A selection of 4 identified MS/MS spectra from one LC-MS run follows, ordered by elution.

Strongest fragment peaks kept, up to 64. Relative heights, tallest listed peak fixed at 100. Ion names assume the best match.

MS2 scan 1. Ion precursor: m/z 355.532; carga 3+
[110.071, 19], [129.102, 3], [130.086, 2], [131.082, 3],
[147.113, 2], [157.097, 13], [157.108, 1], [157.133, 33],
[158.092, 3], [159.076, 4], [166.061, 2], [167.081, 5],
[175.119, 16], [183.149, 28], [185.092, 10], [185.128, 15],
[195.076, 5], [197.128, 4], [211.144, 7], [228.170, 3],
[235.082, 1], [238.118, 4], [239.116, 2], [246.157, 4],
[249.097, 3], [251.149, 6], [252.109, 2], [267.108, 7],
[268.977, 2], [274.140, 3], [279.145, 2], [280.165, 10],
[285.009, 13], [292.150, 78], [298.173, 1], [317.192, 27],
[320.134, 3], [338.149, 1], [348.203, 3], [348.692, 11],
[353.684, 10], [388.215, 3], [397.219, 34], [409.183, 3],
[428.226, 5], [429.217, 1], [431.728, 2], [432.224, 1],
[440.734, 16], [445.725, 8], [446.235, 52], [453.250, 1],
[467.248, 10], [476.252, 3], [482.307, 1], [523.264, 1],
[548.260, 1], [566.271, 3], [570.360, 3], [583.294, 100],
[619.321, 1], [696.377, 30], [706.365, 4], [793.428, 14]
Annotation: 583.29 -> y(5); 292.15 -> y(5)²⁺; 446.24 -> y(4); 397.22 -> y(7)²⁺; 157.13 -> a(2); 696.38 -> y(6); 183.15 -> int(PI-CO); 317.19 -> y(3); 110.07 -> immonium H; 175.12 -> y(1); 440.73 -> y(8)²⁺; 185.13 -> b(2); 793.43 -> y(7); 157.10 -> int(SP-CO); 348.69 -> y(6)²⁺; 280.17 -> int(SPI-H2O); 467.25 -> y(9)-H2O²⁺; 185.09 -> int(SP); 267.11 -> int(HE); 211.14 -> int(PI); 251.15 -> int(IH); 428.23 -> y(4)-H2O; 167.08 -> int(SP-H2O); 159.08 -> int(AS); 246.16 -> y(2); 388.22 -> y(7)-H2O²⁺; 131.08 -> int(AS-CO); 348.20 -> int(PIH); 249.10 -> int(HE-H2O); 409.18 -> int(HEAA); 566.27 -> y(5)-NH3; 158.09 -> y(1)-NH3; 476.25 -> y(9)²⁺; 239.12 -> int(HE-CO); 431.73 -> y(8)-H2O²⁺; 298.17 -> int(SPI); 157.11 -> y(1)-H2O; 432.22 -> y(8)-NH3²⁺; 619.32 -> int(PIHEAA)
Peptide: LASPIHEAAR, 99%
Calculated mass: 1063.5774 Da; Explained intensity: 87%; Bonds covered: 9 of 9

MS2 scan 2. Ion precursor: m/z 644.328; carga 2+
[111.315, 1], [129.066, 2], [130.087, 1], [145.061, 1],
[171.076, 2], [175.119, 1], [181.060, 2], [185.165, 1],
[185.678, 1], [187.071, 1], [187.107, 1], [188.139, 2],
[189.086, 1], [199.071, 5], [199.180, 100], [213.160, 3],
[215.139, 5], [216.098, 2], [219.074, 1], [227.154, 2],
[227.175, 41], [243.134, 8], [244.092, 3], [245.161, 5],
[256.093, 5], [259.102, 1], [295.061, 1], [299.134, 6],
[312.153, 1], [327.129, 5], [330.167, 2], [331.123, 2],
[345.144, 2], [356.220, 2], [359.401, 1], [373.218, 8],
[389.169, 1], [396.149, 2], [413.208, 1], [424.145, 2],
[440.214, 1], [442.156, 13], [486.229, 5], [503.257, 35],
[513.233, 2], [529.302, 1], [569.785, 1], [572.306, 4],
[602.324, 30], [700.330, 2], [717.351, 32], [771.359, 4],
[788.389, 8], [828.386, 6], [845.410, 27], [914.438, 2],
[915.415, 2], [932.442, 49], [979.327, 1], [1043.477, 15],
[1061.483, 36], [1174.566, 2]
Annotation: 199.18 -> a(2); 932.44 -> y(10); 227.18 -> b(2); 1061.48 -> y(11); 503.26 -> y(5); 717.35 -> y(7); 602.32 -> y(6); 845.41 -> y(9); 1043.48 -> y(11)-H2O; 243.13 -> int(LE); 788.39 -> y(8); 828.39 -> y(9)-NH3; 486.23 -> y(5)-NH3; 215.14 -> int(LE-CO); 771.36 -> y(8)-NH3; 244.09 -> int(GAD); 914.44 -> y(10)-H2O; 915.42 -> y(10)-NH3; 331.12 -> int(SGAD); 216.10 -> int(SGA); 700.33 -> y(7)-NH3; 356.22 -> b(3); 330.17 -> int(LES); 129.07 -> int(GA); 1174.57 -> y(12); 187.11 -> y(2)-NH3; 312.15 -> int(LES-H2O); 187.07 -> int(AD); 145.06 -> int(SG)
Peptide: LLESGADVNQGKG, 99%
Calculated mass: 1286.6466 Da; Explained intensity: 83%; Bonds covered: 8 of 12

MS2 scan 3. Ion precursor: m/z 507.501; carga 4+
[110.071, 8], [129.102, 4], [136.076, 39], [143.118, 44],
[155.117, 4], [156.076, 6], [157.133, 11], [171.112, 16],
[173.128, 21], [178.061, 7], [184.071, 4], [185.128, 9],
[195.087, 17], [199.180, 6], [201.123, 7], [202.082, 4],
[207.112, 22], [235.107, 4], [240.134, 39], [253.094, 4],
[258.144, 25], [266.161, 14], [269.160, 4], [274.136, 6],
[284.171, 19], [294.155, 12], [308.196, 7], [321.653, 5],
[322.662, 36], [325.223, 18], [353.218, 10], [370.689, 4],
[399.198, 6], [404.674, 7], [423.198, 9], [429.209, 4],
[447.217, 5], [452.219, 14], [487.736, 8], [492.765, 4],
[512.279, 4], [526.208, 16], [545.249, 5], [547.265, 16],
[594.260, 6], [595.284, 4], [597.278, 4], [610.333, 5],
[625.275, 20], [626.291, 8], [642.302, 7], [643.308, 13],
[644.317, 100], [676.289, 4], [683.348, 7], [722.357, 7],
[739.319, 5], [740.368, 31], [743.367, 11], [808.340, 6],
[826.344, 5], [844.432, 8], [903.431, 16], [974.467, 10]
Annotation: 136.08 -> immonium Y; 740.37 -> y(7); 625.28 -> b(5); 284.17 -> y(2); 526.21 -> b(4); 903.43 -> y(8); 266.16 -> y(2)-H2O; 452.22 -> y(8)²⁺; 974.47 -> y(9); 110.07 -> immonium H; 487.74 -> y(9)²⁺; 404.67 -> b(7)-H2O²⁺; 722.36 -> y(7)-H2O; 683.35 -> y(6); 808.34 -> b(7)-H2O; 399.20 -> y(3); 739.32 -> b(6); 826.34 -> b(7); 129.10 -> y(1)-H2O; 597.28 -> a(5); 370.69 -> y(7)²⁺; 512.28 -> y(4)
Peptide: HVEC[Carbamidomethyl]VNSLIAYGGNIDHK at M+1, 90%
Calculated mass: 2024.9738 Da; Explained intensity: 31%; Bonds covered: 11 of 17

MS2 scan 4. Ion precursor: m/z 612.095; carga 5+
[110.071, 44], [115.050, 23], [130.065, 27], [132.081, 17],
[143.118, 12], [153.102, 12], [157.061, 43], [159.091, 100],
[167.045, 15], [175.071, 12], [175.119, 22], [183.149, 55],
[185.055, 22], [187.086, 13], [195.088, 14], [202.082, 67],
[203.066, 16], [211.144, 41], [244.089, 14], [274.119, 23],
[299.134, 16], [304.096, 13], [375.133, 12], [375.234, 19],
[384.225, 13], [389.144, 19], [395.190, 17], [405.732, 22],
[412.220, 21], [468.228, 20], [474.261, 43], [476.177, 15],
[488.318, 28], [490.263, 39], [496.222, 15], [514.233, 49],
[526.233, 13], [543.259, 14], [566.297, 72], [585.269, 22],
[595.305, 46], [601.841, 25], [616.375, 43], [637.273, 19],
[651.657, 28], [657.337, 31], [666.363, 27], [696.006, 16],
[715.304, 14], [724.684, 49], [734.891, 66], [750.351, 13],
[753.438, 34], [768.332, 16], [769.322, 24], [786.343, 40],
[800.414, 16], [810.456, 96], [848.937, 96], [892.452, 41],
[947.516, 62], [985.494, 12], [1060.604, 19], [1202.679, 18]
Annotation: 159.09 -> immonium W; 848.94 -> y(15)²⁺; 810.46 -> y(7); 566.30 -> y(15)³⁺; 202.08 -> b(2); 734.89 -> y(13)²⁺; 947.52 -> y(8); 183.15 -> int(PL-CO); 514.23 -> int(PLMGD); 724.68 -> y(19)³⁺; 595.31 -> y(16)³⁺; 110.07 -> immonium H; 474.26 -> y(8)²⁺; 616.38 -> y(5); 892.45 -> y(16)²⁺; 211.14 -> int(PL); 786.34 -> b(8); 490.26 -> y(13)³⁺; 753.44 -> y(6); 657.34 -> y(17)³⁺; 488.32 -> y(4); 666.36 -> y(12)²⁺; 601.84 -> y(11)²⁺; 769.32 -> b(8)-NH3; 274.12 -> int(WS); 175.12 -> y(1); 185.06 -> b(2)-NH3; 405.73 -> y(7)²⁺; 585.27 -> int(PLMGDA); 412.22 -> b(4); 1060.60 -> y(9); 389.14 -> int(SDW); 637.27 -> int(PMHEAA); 375.23 -> y(3); 1202.68 -> y(11); 395.19 -> b(4)-NH3; 768.33 -> b(8)-H2O; 299.13 -> b(3); 203.07 -> int(SD); 800.41 -> y(14)²⁺; 476.18 -> int(SDWS); 715.30 -> b(7); 543.26 -> b(5); 195.09 -> int(HG); 384.23 -> a(4); 526.23 -> b(5)-NH3; 304.10 -> int(MGD); 985.49 -> y(17)²⁺; 375.13 -> int(MGDA); 175.07 -> int(SD-CO)
Peptide: SNPLMGDAVSDWSPMHEAAIHGHQLSLR, 99%
Calculated mass: 3055.4393 Da; Explained intensity: 86%; Bonds covered: 22 of 27

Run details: The material is from Homo sapiens. Fragmentation method: HCD.